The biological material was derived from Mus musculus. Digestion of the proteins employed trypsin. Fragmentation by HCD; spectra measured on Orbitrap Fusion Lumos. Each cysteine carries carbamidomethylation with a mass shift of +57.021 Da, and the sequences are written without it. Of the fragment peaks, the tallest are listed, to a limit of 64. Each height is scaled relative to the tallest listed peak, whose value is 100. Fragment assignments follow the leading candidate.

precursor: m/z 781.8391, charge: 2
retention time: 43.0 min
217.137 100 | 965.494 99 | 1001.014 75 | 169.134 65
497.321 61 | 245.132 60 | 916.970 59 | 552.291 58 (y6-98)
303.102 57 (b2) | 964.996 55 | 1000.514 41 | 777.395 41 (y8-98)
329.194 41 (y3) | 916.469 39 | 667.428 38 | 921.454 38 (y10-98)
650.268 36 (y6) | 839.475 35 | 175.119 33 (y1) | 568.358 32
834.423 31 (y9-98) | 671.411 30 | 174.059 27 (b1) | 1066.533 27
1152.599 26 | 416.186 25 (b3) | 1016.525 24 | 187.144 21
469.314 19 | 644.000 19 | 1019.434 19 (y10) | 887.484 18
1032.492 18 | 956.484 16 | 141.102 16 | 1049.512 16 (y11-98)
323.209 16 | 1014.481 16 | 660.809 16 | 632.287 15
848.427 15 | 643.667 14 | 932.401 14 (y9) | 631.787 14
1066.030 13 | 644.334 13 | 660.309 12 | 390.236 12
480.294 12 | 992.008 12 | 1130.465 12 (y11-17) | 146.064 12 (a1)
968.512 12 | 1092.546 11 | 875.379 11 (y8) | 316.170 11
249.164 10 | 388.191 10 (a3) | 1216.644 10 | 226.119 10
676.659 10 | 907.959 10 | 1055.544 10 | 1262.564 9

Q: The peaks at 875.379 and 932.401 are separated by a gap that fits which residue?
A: That is a gap of 57.022, so it matches glycine (G) (residue mass 57.021).

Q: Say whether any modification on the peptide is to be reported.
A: Yes. What should be reported: acetylation on the N-terminus and phosphorylation on S11.

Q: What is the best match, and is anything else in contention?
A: (+42.01)-MEIQSGPQPGS(+79.97)PGR - 99%
Apparently also in the isolation window: MSESLETDPAITAAK, charge 2, m/z 782.38; its peaks: 390.236 y4; 671.411 y7; 887.484 y9; 1016.525 y10; 1216.644 y12